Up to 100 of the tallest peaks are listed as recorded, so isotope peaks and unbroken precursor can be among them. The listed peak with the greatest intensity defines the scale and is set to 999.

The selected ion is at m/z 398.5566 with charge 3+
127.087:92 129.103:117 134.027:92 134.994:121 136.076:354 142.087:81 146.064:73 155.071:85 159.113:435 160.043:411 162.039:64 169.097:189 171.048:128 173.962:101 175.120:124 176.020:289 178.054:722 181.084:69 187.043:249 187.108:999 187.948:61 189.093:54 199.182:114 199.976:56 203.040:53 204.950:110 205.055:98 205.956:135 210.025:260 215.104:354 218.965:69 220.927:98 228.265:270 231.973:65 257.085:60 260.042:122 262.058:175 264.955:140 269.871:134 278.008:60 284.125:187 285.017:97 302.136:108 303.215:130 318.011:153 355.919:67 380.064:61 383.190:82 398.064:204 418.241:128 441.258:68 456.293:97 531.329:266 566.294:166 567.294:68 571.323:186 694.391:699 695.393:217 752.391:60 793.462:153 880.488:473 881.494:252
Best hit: VDVSVYLDRK (confidence 99%)
PTMs: none; Elemental formula: C53H88N14O17; Calculated mass: 1192.6452 Da; Share of listed intensity explained: 40%; Backbone bonds with an ion: 7 of 9; Residues the ladder does not order: V1-D2, R9-K10
Fragment ions: y1-H2O (129.103) | immonium Y (136.076) | a2 (187.108) | b2 (215.104) | internal-DVS-H2O (284.125) | internal-DVS (302.136) | y2 (303.215) | b4-H2O (383.190) | y3 (418.241) | y4 (531.329) | y5 (694.391) | y5 M+1 (695.393) | y6 (793.462) | y7 (880.488) | y7 M+1 (881.494)

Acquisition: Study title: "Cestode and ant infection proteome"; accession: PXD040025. Species: Temnothorax nylanderi. Digestion of the proteins employed trypsin. Acquisition: HCD on Q Exactive HF.